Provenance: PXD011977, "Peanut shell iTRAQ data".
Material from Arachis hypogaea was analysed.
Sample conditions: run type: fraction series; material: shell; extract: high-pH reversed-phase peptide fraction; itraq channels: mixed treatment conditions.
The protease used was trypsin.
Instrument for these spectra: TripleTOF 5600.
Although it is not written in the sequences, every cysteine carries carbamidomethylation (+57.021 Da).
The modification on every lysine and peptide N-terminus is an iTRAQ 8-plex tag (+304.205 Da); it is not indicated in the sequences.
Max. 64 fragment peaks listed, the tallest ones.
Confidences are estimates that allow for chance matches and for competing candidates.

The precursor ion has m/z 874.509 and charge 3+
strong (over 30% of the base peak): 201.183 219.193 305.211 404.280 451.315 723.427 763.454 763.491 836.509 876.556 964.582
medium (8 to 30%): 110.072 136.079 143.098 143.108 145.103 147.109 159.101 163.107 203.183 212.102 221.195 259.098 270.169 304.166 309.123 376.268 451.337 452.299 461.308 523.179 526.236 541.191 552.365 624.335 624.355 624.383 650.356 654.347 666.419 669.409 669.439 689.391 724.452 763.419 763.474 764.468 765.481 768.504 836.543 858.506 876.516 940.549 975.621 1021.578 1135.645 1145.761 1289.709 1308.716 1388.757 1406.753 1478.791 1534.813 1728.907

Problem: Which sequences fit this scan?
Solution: VGYVIQGNNGVAGIVLPNTK
How sure: 99%

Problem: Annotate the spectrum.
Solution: {"imm(Y)": 136.079, "whole tag": 305.211, "b1": 404.280, "y1": 451.315, "b2": 461.308, "y2": 552.365, "b3": 624.355, "y3": 666.419, "b4": 723.427, "y4": 763.454, "b5": 836.509, "y5": 876.556, "b6": 964.582, "y6": 975.621, "b8": 1135.645, "b11-NH3": 1388.757}